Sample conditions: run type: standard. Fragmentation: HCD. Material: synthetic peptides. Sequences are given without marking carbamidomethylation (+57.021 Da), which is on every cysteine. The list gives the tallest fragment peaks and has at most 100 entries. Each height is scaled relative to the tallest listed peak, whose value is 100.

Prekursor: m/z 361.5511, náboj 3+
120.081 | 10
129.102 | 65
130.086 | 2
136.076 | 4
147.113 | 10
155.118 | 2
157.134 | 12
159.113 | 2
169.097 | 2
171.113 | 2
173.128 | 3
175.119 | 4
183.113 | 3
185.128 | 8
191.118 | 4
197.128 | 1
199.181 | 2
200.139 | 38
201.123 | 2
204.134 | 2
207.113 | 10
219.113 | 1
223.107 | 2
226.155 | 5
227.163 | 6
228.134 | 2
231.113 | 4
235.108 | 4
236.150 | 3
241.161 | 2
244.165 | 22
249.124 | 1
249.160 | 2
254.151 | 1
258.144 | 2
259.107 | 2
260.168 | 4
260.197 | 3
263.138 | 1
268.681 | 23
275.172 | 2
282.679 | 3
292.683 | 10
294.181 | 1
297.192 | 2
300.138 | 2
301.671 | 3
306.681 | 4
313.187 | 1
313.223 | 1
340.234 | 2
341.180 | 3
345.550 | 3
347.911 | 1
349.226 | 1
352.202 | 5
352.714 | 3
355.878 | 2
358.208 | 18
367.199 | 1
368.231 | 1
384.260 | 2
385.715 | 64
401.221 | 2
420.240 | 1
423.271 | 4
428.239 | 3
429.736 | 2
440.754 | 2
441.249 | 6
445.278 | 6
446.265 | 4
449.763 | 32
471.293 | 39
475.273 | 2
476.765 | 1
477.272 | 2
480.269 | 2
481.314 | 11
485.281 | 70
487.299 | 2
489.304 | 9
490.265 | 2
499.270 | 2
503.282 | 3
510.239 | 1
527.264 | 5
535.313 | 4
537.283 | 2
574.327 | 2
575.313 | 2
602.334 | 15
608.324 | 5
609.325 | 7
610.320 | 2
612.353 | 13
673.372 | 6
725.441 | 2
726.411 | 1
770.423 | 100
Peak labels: y1-H2O = 129.102; y1-NH3 = 130.086; y1 = 147.113; a2 = 157.134; int(PA) = 169.097; b2 = 185.128; b4-NH3(2+) = 197.128; int(AK) = 200.139; y2-H2O = 226.155; int(LN) = 228.134; y4(2+) = 236.150; b5(2+) = 241.161; y2 = 244.165; int(AKP) = 297.192; int(PAM) = 300.138; y5(2+) = 301.671; b6(2+) = 306.681; b3 = 313.223; y3-NH3 = 341.180; p-NH3(3+) = 355.878; y3 = 358.208; int(AKPA) = 368.231; y7(2+) = 385.715; b8(2+) = 420.240; y8-NH3(2+) = 441.249; y8(2+) = 449.763; y4 = 471.293; y9-NH3(2+) = 476.765; b5 = 481.314; y9(2+) = 485.281; int(PAMLN) = 527.264; y5 = 602.334; b6 = 612.353; y6 = 673.372; b7 = 725.441; y7 = 770.423
First choice: LAKPAMLNPK
ID confidence: 99%
Chemical formula: C49H87N13O12S | Calculated mass: 1081.6318 Da | Mass error: -0.3 ppm | Explained intensity: 73% | Backbone bonds with an ion: 9 of 9 | Precursor neutral mass: 1081.631 Da | Order not shown by the fragments: none